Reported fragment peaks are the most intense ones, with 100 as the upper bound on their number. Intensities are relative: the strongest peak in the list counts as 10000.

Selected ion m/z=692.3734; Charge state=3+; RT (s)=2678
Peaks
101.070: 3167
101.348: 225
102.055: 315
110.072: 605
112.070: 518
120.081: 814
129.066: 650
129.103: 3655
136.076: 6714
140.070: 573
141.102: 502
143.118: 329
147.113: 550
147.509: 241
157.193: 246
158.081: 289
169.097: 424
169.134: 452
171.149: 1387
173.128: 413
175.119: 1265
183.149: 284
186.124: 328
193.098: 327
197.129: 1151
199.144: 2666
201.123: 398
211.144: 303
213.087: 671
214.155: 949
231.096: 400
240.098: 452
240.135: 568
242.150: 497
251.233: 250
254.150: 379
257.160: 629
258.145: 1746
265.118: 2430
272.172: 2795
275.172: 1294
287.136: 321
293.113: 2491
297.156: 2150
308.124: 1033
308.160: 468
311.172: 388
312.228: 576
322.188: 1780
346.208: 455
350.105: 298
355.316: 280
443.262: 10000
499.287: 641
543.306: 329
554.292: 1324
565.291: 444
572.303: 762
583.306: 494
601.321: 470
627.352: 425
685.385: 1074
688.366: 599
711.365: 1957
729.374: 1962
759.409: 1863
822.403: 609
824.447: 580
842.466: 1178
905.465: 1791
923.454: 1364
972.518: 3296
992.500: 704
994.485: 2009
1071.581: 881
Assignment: ETIKEQIQISGYIEPAQK [99%]
Modifications: none
Elemental formula: C92H151N23O31
Error: +1.8 ppm
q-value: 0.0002
Order taken from the database: E1-T2, I3-E5, Q8-I9, G11-Y12
Fragment ions: 101.070 [imm Q]; 102.055 [a1]; 129.103 [y1-18]; 136.076 [imm Y]; 147.113 [y1]; 213.087 [b2-18]; 231.096 [b2]; 257.160 [y2-18]; 258.145 [y2-17]; 275.172 [y2]; 297.156 [internal-PAQ]; 308.124 [internal-SGY]; 346.208 [y3]; 443.262 [y4]; 499.287 [internal-IKEQ]; 554.292 [y5-18]; 572.303 [y5]; 583.306 [b5-18]; 601.321 [b5]; 685.385 [y6]; 711.365 [b6-18]; 729.374 [b6]; 824.447 [b7-18]; 842.466 [b7]; 905.465 [y8]; 992.500 [y9]

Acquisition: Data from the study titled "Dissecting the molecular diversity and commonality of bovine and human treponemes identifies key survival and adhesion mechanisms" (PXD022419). The sample: organism: Treponema pedis; material: cell pellet. The protease used was trypsin. The instrument was Q Exactive.